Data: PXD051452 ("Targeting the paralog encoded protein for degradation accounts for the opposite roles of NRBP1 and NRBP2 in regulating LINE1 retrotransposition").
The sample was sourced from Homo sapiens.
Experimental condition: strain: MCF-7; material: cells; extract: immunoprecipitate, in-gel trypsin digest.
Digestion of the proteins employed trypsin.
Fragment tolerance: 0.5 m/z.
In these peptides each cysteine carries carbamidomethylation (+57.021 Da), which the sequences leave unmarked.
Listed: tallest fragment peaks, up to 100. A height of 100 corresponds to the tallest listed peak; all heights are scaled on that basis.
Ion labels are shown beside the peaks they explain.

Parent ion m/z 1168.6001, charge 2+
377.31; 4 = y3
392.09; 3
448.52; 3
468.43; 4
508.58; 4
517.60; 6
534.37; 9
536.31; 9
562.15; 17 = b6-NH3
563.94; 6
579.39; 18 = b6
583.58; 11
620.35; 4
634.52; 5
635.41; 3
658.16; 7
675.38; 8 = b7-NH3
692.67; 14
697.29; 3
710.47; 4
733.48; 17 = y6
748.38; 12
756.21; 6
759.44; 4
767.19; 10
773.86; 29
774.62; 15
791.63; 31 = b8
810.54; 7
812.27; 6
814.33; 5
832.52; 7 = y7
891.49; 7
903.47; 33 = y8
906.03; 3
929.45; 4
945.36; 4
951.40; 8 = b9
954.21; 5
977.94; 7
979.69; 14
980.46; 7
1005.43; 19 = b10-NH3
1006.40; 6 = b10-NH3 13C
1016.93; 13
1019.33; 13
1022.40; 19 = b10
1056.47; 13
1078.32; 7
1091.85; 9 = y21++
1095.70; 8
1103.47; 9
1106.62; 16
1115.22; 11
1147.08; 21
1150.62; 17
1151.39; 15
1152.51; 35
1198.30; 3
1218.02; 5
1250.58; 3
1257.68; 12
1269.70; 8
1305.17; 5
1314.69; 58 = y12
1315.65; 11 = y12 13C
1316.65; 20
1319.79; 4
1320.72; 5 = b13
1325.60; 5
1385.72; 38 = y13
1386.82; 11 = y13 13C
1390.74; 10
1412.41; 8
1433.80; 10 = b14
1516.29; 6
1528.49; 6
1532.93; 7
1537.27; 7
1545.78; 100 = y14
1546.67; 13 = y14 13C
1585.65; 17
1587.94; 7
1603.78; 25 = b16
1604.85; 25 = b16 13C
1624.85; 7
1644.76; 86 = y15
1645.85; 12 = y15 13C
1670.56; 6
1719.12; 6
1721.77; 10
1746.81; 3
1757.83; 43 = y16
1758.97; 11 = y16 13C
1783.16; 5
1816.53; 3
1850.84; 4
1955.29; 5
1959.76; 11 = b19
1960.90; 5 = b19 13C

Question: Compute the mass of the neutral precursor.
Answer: Applying (m/z − 1.00728) × 2 yields 2335.186 Da.

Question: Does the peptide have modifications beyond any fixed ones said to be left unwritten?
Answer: Yes, this peptide carries an acetaldehyde adduct on the N-terminus.

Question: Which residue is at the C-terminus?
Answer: Lysine, symbol K.

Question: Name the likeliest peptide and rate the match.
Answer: [+26.0157]-QGNGPVLVCAPSNIAVDQLTEK
Assignment confidence: fairly confident

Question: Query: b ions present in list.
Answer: b6, b8, b9, b10, b13, b14, b16 and b19.